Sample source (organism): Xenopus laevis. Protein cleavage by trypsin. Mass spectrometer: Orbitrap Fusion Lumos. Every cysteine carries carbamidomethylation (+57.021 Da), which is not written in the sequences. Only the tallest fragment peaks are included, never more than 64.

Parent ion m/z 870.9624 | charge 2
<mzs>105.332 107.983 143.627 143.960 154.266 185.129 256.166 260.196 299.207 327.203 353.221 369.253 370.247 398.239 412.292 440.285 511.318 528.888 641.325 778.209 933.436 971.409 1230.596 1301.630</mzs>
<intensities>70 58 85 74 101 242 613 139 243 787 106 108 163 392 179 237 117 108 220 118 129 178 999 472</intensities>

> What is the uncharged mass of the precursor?
Multiplying (m/z − 1.00728) by 2 gives a neutral mass of 1739.910 Da.

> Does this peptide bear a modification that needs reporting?
No, nothing to report.

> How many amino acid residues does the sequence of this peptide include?
Residues: 16.

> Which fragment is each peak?
260.196: y2 +IK, 641.325: y5 +HED, 933.436: y7 +YE, 1230.596: y10 +PSI, 1301.630: y11 +A, 185.129: b2 +LA, 256.166: b3 +A, 327.203: b4 +A, 440.285: b5 +L, 511.318: b6 +A, 299.207: a4, 412.292: a5, 353.221: int ALAP

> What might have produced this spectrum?
LAAALAPSIYEHEDIK, probability 0.99

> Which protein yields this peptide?
DNA replication licensing factor mcm4-A (mcm4-a, Q5XK83), residues 457 to 472 (shared; other genes: 2).

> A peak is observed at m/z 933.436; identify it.
The peak at m/z 933.436 is assigned to y7, which represents the last 7 residues (YEHEDIK), charge 1+.